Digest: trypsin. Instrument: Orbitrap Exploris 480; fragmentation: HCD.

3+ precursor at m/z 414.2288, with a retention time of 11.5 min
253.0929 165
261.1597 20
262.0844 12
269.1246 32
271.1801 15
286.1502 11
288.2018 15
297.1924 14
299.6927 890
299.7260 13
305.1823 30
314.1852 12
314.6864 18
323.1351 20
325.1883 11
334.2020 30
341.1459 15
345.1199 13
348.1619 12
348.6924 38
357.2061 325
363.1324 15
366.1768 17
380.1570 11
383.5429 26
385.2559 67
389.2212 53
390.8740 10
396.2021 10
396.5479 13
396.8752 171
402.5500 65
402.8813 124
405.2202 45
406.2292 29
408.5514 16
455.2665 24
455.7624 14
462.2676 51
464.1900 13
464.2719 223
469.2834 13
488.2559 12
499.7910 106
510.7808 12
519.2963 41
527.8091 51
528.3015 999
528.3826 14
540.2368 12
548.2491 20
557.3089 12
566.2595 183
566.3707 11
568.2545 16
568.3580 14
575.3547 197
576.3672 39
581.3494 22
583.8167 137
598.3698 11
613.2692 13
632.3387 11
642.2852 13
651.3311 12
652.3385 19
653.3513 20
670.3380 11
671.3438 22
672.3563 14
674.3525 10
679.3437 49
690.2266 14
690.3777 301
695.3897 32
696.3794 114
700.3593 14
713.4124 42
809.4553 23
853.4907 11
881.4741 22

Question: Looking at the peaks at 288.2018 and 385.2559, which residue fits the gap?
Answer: Here the gap is 97.0541, a match for proline (P) with its residue mass of 97.0528.

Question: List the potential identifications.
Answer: GQGATLN(deam)GRPLR
Estimated confidence: very strong

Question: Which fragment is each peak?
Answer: 288.20 is y2; 385.26 is y3; 271.18 is y4 2+; 299.69 is y5 2+; 357.21 is y6 2+; 464.27 is y8 2+; 499.79 is y9 2+; 528.30 is y10 2+; 581.35 is y5-NH3; 696.38 is y6-NH3; 348.69 is y6-NH3 2+; 809.46 is y7-NH3; 455.27 is y8-H2O 2+; 455.76 is y8-NH3 2+; 519.30 is y10-H2O 2+; 583.82 is y11-NH3 2+; 408.55 is parent-NH3 3+

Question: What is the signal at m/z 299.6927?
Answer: The signal at m/z 299.6927 is annotated y5 2+: the last 5 residues (GRPLR), charge 2+.

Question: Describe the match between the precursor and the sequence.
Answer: Calculated m/z: 414.2301; error: -3.1 ppm.

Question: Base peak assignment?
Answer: Ion: y10 2+. m/z: 528.3015. Corresponds to the last 10 residues (GATLNGRPLR), charge 2+.